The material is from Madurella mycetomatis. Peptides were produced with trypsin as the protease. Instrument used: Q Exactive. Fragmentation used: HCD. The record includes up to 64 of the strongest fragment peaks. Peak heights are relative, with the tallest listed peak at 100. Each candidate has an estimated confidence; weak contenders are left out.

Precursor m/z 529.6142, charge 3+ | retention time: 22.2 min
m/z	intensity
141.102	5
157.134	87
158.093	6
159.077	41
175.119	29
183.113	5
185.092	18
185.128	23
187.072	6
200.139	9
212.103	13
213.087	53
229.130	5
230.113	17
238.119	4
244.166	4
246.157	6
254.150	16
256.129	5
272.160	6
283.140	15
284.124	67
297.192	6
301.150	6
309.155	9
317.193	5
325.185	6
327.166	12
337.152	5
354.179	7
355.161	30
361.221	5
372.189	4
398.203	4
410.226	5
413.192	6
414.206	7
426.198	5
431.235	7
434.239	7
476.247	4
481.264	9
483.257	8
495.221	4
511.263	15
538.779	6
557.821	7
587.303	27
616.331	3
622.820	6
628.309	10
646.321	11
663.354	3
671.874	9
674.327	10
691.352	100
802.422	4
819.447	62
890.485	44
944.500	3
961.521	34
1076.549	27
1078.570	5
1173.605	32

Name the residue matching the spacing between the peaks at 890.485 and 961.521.
Spacing 71.036 -> alanine (A), residue mass 71.037.

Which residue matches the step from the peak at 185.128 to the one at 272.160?
For a gap of 87.032, the match is serine (S), with residue mass 87.032.

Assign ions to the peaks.
* 157.134 = a2
* 158.093 = y1-NH3
* 159.077 = int. SA
* 175.119 = y1
* 185.092 = int. PD-CO
* 185.128 = b2
* 187.072 = int. DA
* 200.139 = int. AK
* 212.103 = int. PN
* 213.087 = int. PD
* 229.130 = y2-NH3
* 230.113 = int. SAA
* 244.166 = a3
* 246.157 = y2
* 254.150 = b3-H2O
* 272.160 = b3
* 283.140 = int. PNA
* 284.124 = int. APD
* 317.193 = y3
* 325.185 = b4-H2O
* 327.166 = int. SAAP
* 354.179 = int. PNAA
* 355.161 = int. AAPD
* 410.226 = y7++
* 414.206 = y4-NH3
* 431.235 = y4
* 434.239 = int. AAKY
* 481.264 = y9++
* 483.257 = int. PDAAK
* 511.263 = y5-NH3
* 538.779 = y10++
* 587.303 = y11++
* 622.820 = y12++
* 646.321 = int. PDAAKY
* 674.327 = y6-NH3
* 691.352 = y6
* 802.422 = y7-NH3
* 819.447 = y7
* 890.485 = y8
* 944.500 = y9-NH3
* 961.521 = y9
* 1076.549 = y10
* 1173.605 = y11

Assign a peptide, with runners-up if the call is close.
ALSAAPDAAKYPNAAR
Reliability: 99%

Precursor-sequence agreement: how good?
m/z (calc) = 529.6144; error = -0.3 ppm.

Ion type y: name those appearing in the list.
y1, y2, y3, y4, y6, y7, y8, y9, y10, y11 and y12.

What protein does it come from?
Elongation factor 1-beta (MMYC01_202552, A0A175W804), residues 40 to 55.

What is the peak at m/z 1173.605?
The annotation at m/z 1173.605 is y11, which stands for the last 11 residues (PDAAKYPNAAR), charge 1+.